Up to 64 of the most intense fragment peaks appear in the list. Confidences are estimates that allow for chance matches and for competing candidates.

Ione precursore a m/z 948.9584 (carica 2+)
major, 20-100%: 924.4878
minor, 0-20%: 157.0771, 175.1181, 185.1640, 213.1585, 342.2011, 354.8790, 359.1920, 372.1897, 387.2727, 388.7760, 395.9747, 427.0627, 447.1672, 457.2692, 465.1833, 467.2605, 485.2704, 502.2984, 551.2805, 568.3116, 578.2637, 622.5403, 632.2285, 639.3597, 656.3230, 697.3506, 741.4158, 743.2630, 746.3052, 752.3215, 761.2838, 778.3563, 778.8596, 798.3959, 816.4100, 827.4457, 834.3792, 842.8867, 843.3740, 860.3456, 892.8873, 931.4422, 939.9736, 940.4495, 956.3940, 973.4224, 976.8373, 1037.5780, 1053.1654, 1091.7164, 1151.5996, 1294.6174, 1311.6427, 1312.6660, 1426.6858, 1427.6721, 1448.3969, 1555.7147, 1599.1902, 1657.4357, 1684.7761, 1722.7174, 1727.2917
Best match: IVEEDC[Carbamidomethyl]NIPSTHDVIR
Conf.: 99%
Theoretical neutral mass: 1895.9047 Da; Precursor mass error: -1.3 ppm; Neutral mass: 1895.902 Da; Residues the ladder does not order: I1-V2, S10-T11, V14-I15
Peak annotations:
175.1181  y1
185.1640  a2
213.1585  b2
342.2011  b3
387.2727  y3
485.2704  y4-NH3
502.2984  y4
639.3597  y5
656.3230  y11^2
746.3052  b6
778.3563  y13^2
778.8596  y13^2 iso1
827.4457  y7
834.3792  y14-NH3^2
842.8867  y14^2
860.3456  b7
924.4878  y8
940.4495  p-NH3^2
956.3940  b8-NH3
973.4224  b8
1037.5780  y9
1151.5996  y10
1294.6174  y11-NH3
1311.6427  y11
1426.6858  y12
1555.7147  y13
1684.7761  y14

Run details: The sample: run type: standard. For these spectra the fragmentation method was HCD. Sample: chemically synthesised peptides.